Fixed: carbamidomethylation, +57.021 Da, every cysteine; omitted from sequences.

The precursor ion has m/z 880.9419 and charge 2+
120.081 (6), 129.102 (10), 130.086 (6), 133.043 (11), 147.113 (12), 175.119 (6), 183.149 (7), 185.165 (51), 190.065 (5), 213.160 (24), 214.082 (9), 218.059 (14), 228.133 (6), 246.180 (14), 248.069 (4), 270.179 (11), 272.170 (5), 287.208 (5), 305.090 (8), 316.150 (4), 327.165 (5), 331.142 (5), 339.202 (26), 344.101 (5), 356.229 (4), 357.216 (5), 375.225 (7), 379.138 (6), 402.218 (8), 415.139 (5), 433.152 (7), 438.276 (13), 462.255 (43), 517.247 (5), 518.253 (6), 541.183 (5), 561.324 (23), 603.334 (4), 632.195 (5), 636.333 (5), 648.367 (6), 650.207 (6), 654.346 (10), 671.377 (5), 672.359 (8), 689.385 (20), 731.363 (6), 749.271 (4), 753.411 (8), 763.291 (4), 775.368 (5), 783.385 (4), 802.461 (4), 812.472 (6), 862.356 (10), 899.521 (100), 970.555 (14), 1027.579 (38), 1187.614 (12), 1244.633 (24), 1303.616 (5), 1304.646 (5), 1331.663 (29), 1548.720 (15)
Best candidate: VIGCSGCGAPIQVSEVK 99%
Modifications: only the fixed ones
Precursor mass error: +5.4 ppm
Matched intensity: 77%
Backbone bonds with an ion: 15 of 16
Measured neutral mass: 1759.869 Da
Interpreted peaks:
120.081 6 ?
129.102 10 y1-H2O
130.086 6 y1-NH3
133.043 11 Imm-C(cam)
147.113 12 y1
175.119 6 ?
183.149 7 ?
185.165 51 a2
190.065 5 int GC-CO
213.160 24 b2
214.082 9 ?
218.059 14 int GC
228.133 6 int QV
246.180 14 y2
248.069 4 int CS
270.179 11 b3
272.170 5 ?
287.208 5 ?
305.090 8 int GCS
316.150 4 int VSE
327.165 5 ?
331.142 5 int IGC
339.202 26 int PIQ
344.101 5 ?
356.229 4 ?
357.216 5 y3-H2O
375.225 7 y3
379.138 6 ?
402.218 8 ?
415.139 5 ?
433.152 7 ?
438.276 13 ?
462.255 43 y4
517.247 5 b5
518.253 6 ?
541.183 5 ?
561.324 23 y5
603.334 4 ?
632.195 5 ?
636.333 5 ?
648.367 6 ?
650.207 6 ?
654.346 10 int PIQVSE
671.377 5 y6-H2O
672.359 8 y6-NH3
689.385 20 y6
731.363 6 ?
749.271 4 ?
753.411 8 ?
763.291 4 ?
775.368 5 ?
783.385 4 ?
802.461 4 y7
812.472 6 ?
862.356 10 b9
899.521 100 y8
970.555 14 y9
1027.579 38 y10
1187.614 12 y11
1244.633 24 y12
1303.616 5 ?
1304.646 5 ?
1331.663 29 y13
1548.720 15 y15

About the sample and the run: Experimental condition: run type: standard. Which fragmentation method? HCD. Sample: chemically synthesised peptides.